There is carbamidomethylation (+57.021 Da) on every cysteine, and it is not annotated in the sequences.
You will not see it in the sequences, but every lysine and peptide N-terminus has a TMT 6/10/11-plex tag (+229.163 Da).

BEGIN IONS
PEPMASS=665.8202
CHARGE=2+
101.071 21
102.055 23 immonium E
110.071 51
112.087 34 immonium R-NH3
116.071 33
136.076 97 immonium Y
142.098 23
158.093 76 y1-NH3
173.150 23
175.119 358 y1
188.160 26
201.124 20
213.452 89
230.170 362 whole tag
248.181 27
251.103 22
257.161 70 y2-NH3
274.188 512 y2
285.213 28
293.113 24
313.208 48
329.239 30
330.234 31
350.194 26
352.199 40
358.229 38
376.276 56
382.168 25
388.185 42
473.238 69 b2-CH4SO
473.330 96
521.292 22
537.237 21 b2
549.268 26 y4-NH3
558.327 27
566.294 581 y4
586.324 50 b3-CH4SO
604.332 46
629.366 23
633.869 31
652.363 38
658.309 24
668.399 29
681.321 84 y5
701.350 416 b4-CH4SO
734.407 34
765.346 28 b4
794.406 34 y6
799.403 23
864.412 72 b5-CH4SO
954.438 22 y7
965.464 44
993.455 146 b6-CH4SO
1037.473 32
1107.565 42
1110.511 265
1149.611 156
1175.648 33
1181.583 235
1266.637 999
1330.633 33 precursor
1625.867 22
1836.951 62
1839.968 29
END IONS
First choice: M(+15.99)CLN(+0.98)YEVR (very strong)
Theoretical neutral mass: 1329.6260 Da | Bond coverage: 6 of 7 | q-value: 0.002 | From protein: Mucin-5AC (MUC5AC, P98088) | Species: Homo sapiens

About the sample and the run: Taxonomy: Homo sapiens. Pilot study mapping proteome and phosphoproteome changes in Barrett's esophagus lesions versus paired adjacent normal squamous tissue and biopsies from non-Barrett's patients. Two cohorts of ten biopsies each (discovery, deeply fractionated; validation, shallow) were TMT-multiplexed, with phosphopeptide enrichment. Recorded for this sample: material: esophageal biopsy; multiplexed: Barrett's esophagus, paired adjacent normal and non-Barrett's control biopsies. The proteins underwent trypsin digestion. MS instrument: Q Exactive HF-X. These are deconvoluted peaks, so an ion of higher charge, the precursor included, can appear at its 1+ m/z.